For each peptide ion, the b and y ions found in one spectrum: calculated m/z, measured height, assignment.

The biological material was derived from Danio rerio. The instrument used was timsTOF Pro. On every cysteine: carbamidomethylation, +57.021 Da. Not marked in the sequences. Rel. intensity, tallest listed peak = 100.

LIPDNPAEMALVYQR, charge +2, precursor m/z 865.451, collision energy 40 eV
227.175 58 b2
303.178 71 y2
324.228 17 b3
439.255 41 b4
466.241 73 y3
553.298 67 b5
565.309 74 y4
650.351 20 b6
678.393 67 y5
749.430 86 y6
850.430 62 b8
880.471 100 y7
981.471 14 b9
1009.514 67 y8
1080.551 35 y9
1165.592 42 b11
1177.603 83 y10
1291.646 30 y11
1406.673 14 y12
1503.726 15 y13

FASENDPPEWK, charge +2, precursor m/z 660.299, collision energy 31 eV
219.113 20 b2
306.145 30 b3
333.192 30 y2
435.187 10 b4
462.235 15 y3
549.230 20 b5
559.287 63 y4
656.340 100 y5
664.257 55 b6
761.310 16 b7
771.367 30 y6
858.363 19 b8
885.410 16 y7
987.405 18 b9
1014.453 10 y8
1101.485 20 y9
1172.522 20 y10

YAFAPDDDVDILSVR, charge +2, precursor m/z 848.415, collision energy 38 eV
235.108 42 b2
361.219 39 y3
382.176 73 b3
453.213 42 b4
474.303 100 y4
550.266 9 b5
587.388 53 y5
665.293 11 b6
702.414 33 y6
801.483 42 y7
916.510 9 y8
994.415 39 b9
1031.537 27 y9
1146.564 22 y10
1243.616 37 y11
1314.654 23 y12
1461.722 9 y13

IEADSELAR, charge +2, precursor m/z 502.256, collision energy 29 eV
243.134 7 b2
246.156 13 y2
314.171 13 b3
359.240 36 y3
429.198 11 b4
488.283 3 y4
516.230 11 b5
575.315 77 y5
645.273 10 b6
690.342 56 y6
761.379 100 y7
890.421 80 y8

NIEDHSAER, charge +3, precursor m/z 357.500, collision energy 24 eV
300.148 5 y5++
304.162 6 y2
305.135 11 b5++
348.651 13 b6++
357.662 21 y6++
375.199 29 y3
422.183 7 y7++
462.231 100 y4
472.204 11 b4
478.725 15 y8++
599.290 17 y5
714.317 6 y6

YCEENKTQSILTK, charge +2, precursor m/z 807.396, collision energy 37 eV
248.160 62 y2
324.101 26 b2
361.245 55 y3
453.144 45 b3
474.329 96 y4
561.361 47 y5
582.186 51 b4
689.419 66 y6
696.229 19 b5
790.467 53 y7
918.562 53 y8
925.372 19 b7
1032.605 19 y9
1053.431 38 b8
1161.647 19 y10
1253.547 100 b10
1467.678 68 b12

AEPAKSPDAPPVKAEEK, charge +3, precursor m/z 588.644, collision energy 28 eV
201.087 26 b2
276.155 15 y2
298.140 5 b3
341.182 29 b7++
369.177 10 b4
400.729 79 y7++
405.198 10 y3
434.214 20 b9++
449.256 89 y8++
476.235 23 y4
482.740 32 b10++
484.774 100 y9++
497.272 25 b5
584.304 10 b6
590.814 22 y11++
604.330 30 y5
634.330 21 y12++
644.848 25 b13++
698.378 27 y13++
703.398 18 y6
733.896 21 y14++
744.888 22 b15++
782.422 38 y15++
796.384 29 b8
800.451 33 y7
867.421 11 b9
897.504 34 y8
968.541 11 y9
1083.568 11 y10
1180.621 21 y11
1267.653 31 y12

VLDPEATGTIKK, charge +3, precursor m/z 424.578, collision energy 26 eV
213.160 9 b2
275.208 20 y2
324.208 12 y6++
328.187 18 b3
359.727 8 y7++
388.292 11 y3
424.248 9 y8++
425.239 9 b4
472.774 100 y9++
489.340 19 y4
530.288 19 y10++
546.361 80 y5
554.282 11 b5
586.830 11 y11++
625.319 22 b6
647.409 42 y6
718.446 46 y7
847.488 46 y8
944.541 28 y9
1059.568 2 y10

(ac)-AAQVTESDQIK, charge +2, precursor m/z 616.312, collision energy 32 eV
260.197 9 y2
313.151 63 b3
388.255 8 y3
412.219 28 b4
503.282 72 y4
513.267 35 b5
590.314 42 y5
642.309 17 b6
719.357 36 y6
729.341 21 b7
820.405 100 y7
919.473 26 y8
1047.532 23 y9

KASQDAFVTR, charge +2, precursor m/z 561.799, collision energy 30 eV
375.235 30 y3
522.303 100 y4
530.257 33 b5
593.341 33 y5
708.367 53 y6
748.362 34 b7
836.426 79 y7
847.431 13 b8
923.458 36 y8
948.479 13 b9
994.495 83 y9